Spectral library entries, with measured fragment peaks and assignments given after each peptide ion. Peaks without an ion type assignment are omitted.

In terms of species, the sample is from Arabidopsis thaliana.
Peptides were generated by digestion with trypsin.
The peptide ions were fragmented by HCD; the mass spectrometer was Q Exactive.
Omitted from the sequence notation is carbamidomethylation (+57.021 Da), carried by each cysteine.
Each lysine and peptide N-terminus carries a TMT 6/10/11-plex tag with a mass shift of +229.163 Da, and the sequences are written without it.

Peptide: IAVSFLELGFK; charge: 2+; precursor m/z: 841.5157
#1 MZ:120.080, intensity:9, annotation:Imm-F
#2 MZ:230.170, intensity:100, annotation:tag ion
#3 MZ:243.133, intensity:15, annotation:internal LE
#4 MZ:315.257, intensity:29, annotation:a1
#5 MZ:343.254, intensity:42, annotation:b1
#6 MZ:376.273, intensity:46, annotation:y1
#7 MZ:414.289, intensity:60, annotation:b2
#8 MZ:485.361, intensity:11, annotation:a3
#9 MZ:513.358, intensity:53, annotation:b3
#10 MZ:523.339, intensity:17, annotation:y2
#11 MZ:580.365, intensity:41, annotation:y3
#12 MZ:600.391, intensity:33, annotation:b4
#13 MZ:693.447, intensity:30, annotation:y4
#14 MZ:729.450, intensity:10, annotation:b5-H2O
#15 MZ:747.456, intensity:21, annotation:b5
#16 MZ:822.491, intensity:25, annotation:y5
#17 MZ:832.519, intensity:13, annotation:precursor-H2O^2
#18 MZ:833.007, intensity:8, annotation:precursor-NH3^2
#19 MZ:860.542, intensity:19, annotation:b6
#20 MZ:935.573, intensity:22, annotation:y6
#21 MZ:989.587, intensity:40, annotation:b7
#22 MZ:1102.667, intensity:12, annotation:b8
#23 MZ:1159.688, intensity:12, annotation:b9
#24 MZ:1169.681, intensity:45, annotation:y8
#25 MZ:1268.750, intensity:23, annotation:y9
#26 MZ:1339.782, intensity:33, annotation:y10
Match confidence: 99%

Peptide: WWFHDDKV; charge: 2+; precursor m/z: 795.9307
#1 MZ:120.079, intensity:12, annotation:Imm-F
#2 MZ:230.170, intensity:100, annotation:tag ion
#3 MZ:388.251, intensity:12, annotation:a1
#4 MZ:416.250, intensity:28, annotation:b1
#5 MZ:475.345, intensity:38, annotation:y2
#6 MZ:574.325, intensity:10, annotation:a2
#7 MZ:590.366, intensity:21, annotation:y3
#8 MZ:602.329, intensity:23, annotation:b2
#9 MZ:705.391, intensity:20, annotation:y4
#10 MZ:749.396, intensity:24, annotation:b3
#11 MZ:842.459, intensity:29, annotation:y5
#12 MZ:989.525, intensity:31, annotation:y6
#13 MZ:1001.477, intensity:18, annotation:b5
#14 MZ:1116.520, intensity:21, annotation:b6
#15 MZ:1175.591, intensity:20, annotation:y7
Match confidence: 99%